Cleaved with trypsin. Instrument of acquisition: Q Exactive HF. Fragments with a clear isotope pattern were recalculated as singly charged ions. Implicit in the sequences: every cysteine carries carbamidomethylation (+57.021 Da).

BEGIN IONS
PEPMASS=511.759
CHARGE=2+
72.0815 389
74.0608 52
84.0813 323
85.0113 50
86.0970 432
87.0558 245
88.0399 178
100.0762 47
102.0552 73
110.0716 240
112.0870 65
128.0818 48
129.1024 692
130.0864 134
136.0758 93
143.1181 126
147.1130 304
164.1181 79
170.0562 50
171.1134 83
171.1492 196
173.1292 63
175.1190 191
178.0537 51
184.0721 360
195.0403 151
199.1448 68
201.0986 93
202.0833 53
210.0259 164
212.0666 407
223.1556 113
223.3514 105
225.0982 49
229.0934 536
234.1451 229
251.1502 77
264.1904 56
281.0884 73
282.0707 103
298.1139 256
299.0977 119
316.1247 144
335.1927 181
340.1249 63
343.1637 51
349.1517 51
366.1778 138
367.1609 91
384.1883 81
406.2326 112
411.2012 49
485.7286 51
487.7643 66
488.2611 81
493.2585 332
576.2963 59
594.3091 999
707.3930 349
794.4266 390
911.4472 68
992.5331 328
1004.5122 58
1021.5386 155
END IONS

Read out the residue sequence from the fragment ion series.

The precursor ion at m/z 511.759 carries charge 2+, so its neutral mass is 1021.503 Da.

y series, C-terminal residue first, counted from water plus a proton (19.018):
y1 147.1130: +128.0952 = K
y2 234.1451: +87.0321 = S
y3 335.1927: +101.0476 = T
y4 406.2326: +71.0399 = A
y5 493.2585: +87.0259 = S
y6 594.3091: +101.0506 = T
y7 707.3930: +113.0839 = L/I
y8 794.4266: +87.0336 = S
From the final y ion to the full peptide (MH+): 228.08 = possibly M + P, or N + N (order not shown)

b ladder from the N-terminus, baseline proton = 1.007:
b2 229.0934: +228.0861 = possibly M + P, or N + N (order not shown)
b3 316.1247: +87.0313 = S

These singly charged ions give only part of the sequence: [gap 228.0861]SLTSATSK. Mass does not tell L from I, so L stands for either.

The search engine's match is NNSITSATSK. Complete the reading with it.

- NN: calculated 228.086, observed 228.0861
Its calculated mass is 1021.504 Da, and the precursor gives 1021.503.

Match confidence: high, 99%
Matched peaks: y6 (594.3091), y1-H2O (129.1024), b2 (229.0934), Imm-L/I (86.0970), b2-NH3 (212.0666), y8 (794.4266), int. NS-H2O (184.0721), y7 (707.3930), y5 (493.2585), Imm-K-NH3 (84.0813), y1 (147.1130), b3-H2O (298.1139), a1 (87.0558), y2 (234.1451), y3 (335.1927), b3 (316.1247), y1-NH3 (130.0864), b3-NH3 (299.0977), y4 (406.2326), a2 (201.0986), y6-H2O (576.2963), int. NS (202.0833), Imm-T (74.0608), b4-H2O (411.2012)